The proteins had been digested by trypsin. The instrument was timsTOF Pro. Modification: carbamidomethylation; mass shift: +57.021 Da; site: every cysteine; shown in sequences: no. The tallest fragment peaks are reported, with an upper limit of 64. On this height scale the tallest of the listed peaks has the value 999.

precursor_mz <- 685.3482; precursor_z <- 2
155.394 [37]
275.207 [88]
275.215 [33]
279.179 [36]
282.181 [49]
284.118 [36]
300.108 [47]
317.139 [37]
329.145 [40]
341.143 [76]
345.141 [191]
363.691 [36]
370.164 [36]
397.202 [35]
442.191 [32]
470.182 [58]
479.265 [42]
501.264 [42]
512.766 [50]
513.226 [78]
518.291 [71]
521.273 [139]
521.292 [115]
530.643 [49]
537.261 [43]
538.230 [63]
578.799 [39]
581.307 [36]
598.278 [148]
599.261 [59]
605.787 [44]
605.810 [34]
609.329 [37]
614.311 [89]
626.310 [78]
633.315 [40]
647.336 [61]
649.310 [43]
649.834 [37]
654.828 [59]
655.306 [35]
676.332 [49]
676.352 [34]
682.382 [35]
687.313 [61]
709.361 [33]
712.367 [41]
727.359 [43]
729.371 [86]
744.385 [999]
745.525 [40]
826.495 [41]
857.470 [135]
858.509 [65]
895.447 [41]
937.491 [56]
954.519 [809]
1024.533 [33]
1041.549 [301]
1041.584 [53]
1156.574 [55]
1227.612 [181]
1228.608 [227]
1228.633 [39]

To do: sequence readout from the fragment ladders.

The precursor ion at m/z 685.3482 carries charge 2+, so its neutral mass is 1368.682 Da.

In the y series, reading runs from the C-terminus and begins at water plus a proton (19.018):
y2 275.207: +256.189 = tentatively K + K
y4 518.291: +243.084 = possibly D + Q, or E + N, or G + W (order not shown)
y5 647.336: +129.045 = E
y6 744.385: +97.049 = P
y7 857.470: +113.085 = L/I
y8 954.519: +97.049 = P
y9 1041.549: +87.030 = S
y10 1156.574: +115.025 = D
y11 1227.612: +71.038 = A
The last y ion falls 142.08 short of MH+, which corresponds to tentatively A + A

Reading the b ions from the N-terminus, with a proton (1.007) as the start:
b ion 329.145: +328.138 = an unread stretch
b ion 513.226: +184.081 = possibly P + S (order not shown)
b ion 626.310: +113.084 = L/I

What the steps support is <142.08>ADSPLPE<243.084><256.189>; they leave the rest open. Leu and Ile weigh the same, so both are written L.

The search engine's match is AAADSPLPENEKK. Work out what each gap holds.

- AA: calculated 142.074, observed 142.08
- NE: calculated 243.086, observed 243.084
- KK: calculated 256.190, observed 256.189
The whole peptide comes to 1368.689 Da, against 1368.682 measured.

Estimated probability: 99%
Fragment assignments: 275.21 (y2), 329.15 (b4), 341.14 (PEN internal), 345.14 (AADS internal), 363.69 (y6-H2O++), 470.18 (PENE internal), 501.26 (y4-NH3), 512.77 (y9-NH3++), 513.23 (b6), 518.29 (y4), 521.27 (y9++), 578.80 (y10++), 598.28 (PENEK internal), 614.31 (y11++), 626.31 (b7), 647.34 (y5), 649.83 (y12++), 676.35 (prec-H2O++), 727.36 (y6-NH3), 744.39 (y6), 857.47 (y7), 937.49 (y8-NH3), 954.52 (y8), 1024.53 (y9-NH3), 1041.55 (y9), 1156.57 (y10), 1227.61 (y11), 1228.61 (y11 13C)